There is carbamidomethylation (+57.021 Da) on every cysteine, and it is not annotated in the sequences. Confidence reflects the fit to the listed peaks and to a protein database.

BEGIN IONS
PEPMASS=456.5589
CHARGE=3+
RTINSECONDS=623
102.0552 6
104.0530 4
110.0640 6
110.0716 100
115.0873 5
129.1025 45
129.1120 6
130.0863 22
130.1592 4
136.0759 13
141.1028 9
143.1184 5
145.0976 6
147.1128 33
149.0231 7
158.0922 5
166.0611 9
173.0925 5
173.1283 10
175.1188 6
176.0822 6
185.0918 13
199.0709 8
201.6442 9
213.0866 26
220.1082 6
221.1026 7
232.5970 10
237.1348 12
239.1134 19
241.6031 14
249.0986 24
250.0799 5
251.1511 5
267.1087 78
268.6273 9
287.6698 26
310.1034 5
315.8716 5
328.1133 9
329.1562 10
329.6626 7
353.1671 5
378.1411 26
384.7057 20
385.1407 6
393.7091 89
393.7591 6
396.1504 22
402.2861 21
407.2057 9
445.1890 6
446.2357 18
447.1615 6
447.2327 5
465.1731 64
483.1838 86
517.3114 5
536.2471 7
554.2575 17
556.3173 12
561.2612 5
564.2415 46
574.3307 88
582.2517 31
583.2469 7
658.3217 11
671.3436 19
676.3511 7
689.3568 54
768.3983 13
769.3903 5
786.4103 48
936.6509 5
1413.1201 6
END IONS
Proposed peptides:
1) HEESVPDGDRVK	highly likely
Mods: none; Monoisotopic mass: 1366.6477 Da; Cleavages seen: 9 of 11; From protein: Uncharacterized protein (LOC106568918, A0A1S3LWL1); Protein positions: 67-78; Neutral mass: 1366.655 Da; Residues the ladder does not order: H1-E2, R10-V11
What each peak is:
Imm-E	102.0552
Imm-H	110.0716
y1-H2O+	129.1025
Imm-R	129.1120
y1-NH3+	130.0863
y1+	147.1128
internal PD-CO	185.0918
y3++	201.6442
internal PD	213.0866
a2+	239.1134
b2-H2O+	249.0986
b2+	267.1087
y5++	287.6698
internal GDR	329.1562
b3-H2O+	378.1411
y7-H2O++	384.7057
y7++	393.7091
b3+	396.1504
y3+	402.2861
b4-H2O+	465.1731
b4+	483.1838
y4+	517.3114
a5+	554.2575
y5-H2O+	556.3173
b5-H2O+	564.2415
y5+	574.3307
b5+	582.2517
y6-H2O+	671.3436
y6+	689.3568
y7-H2O+	768.3983
y7-NH3+	769.3903
y7+	786.4103

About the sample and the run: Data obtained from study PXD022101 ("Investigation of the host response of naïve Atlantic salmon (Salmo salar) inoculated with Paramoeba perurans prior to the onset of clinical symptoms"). The specimen is from Salmo salar. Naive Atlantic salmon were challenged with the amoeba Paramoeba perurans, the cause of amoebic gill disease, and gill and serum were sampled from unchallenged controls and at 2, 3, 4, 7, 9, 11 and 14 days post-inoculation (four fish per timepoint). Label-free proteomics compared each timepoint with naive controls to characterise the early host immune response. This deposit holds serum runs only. Sample details: material: blood serum. The proteins had been digested by trypsin. Instrument: Q Exactive; fragmentation: HCD.